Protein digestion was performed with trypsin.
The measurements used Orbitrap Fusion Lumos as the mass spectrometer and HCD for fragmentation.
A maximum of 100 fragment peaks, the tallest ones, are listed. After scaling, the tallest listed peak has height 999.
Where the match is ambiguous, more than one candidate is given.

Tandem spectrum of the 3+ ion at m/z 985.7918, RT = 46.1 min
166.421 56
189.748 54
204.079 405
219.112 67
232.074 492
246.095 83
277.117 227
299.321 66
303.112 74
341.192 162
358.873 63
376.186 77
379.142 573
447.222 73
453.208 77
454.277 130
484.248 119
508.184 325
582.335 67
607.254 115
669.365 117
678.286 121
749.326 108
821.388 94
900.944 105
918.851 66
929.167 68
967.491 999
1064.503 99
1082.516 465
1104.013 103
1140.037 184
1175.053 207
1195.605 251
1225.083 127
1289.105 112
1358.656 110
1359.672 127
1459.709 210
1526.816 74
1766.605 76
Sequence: C[Carbamidomethyl]AFEVAAYDQGANVTYIDPNSSQIGHK [99%]
PTMs: carbamidomethylation on C1 | Formula: C128H191N35O44S | Explained intensity: 82% | Cleavages seen: 16 of 26 | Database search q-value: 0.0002 | Order not shown by the fragments: C1-A2, Y8-Q10, G11-V14, P19-S21, G25-K27
Peak annotations: 341.19 (y3); 454.28 (y4); 582.34 (y5); 669.37 (y6); 967.49 (y9); 484.25 (y9(2+)); 1082.52 (y10); 1195.61 (y11); 1358.66 (y12); 1459.71 (y13); 900.94 (y17(2+)); 1104.01 (y20(2+)); 1175.05 (y22(2+)); 1289.11 (y24(2+)); 232.07 (b2); 379.14 (b3); 508.18 (b4); 607.25 (b5); 678.29 (b6); 749.33 (b7); 1064.50 (y10-H2O); 204.08 (a2); 219.11 (int(AF)); 277.12 (int(FE)); 376.19 (int(FEV)); 447.22 (int(AFEV))